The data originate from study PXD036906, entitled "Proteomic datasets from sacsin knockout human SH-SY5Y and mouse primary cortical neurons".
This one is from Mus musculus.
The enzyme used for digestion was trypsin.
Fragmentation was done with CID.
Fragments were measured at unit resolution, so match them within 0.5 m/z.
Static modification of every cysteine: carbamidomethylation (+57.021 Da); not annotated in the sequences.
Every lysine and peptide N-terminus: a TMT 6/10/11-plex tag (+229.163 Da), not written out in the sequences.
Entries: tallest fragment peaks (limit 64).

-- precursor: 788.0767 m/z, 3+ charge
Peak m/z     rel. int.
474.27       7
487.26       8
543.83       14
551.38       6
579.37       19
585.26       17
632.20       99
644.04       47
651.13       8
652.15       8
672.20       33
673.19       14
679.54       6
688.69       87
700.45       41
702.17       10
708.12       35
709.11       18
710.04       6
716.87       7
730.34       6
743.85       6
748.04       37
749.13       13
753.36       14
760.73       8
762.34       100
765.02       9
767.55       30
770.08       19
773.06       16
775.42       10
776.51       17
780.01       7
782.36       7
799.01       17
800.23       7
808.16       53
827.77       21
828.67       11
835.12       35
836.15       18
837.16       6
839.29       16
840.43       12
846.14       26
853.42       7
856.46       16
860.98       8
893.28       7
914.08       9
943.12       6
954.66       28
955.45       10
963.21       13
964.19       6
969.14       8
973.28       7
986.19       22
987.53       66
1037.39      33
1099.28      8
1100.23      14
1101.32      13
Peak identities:
m/z 651.13: y5
m/z 748.04: y6
m/z 835.12: y7
m/z 963.21: y8
m/z 585.26: b3
m/z 973.28: b6
m/z 644.04: b9++
m/z 700.45: b10++
m/z 808.16: b12++
m/z 856.46: b13++
m/z 799.01: b12-H2O++
m/z 749.13: y6 13C
m/z 836.15: y7 13C
m/z 964.19: y8 13C
Best candidate: ELIPQYLAELQSPEEM(ox)AR 90%
Chemical formula: C101[13C]4H169N24[15N]O34S | Precursor error: -0.3 ppm | Explained intensity: 25% | Protein: Tubulin-specific chaperone D (Tbcd, Q8BYA0) | Protein's organism: Mus musculus | Precursor neutral mass: 2361.208 Da | Order not shown by the fragments: E1-I3, P4-Y6, L7-E9, E14-R18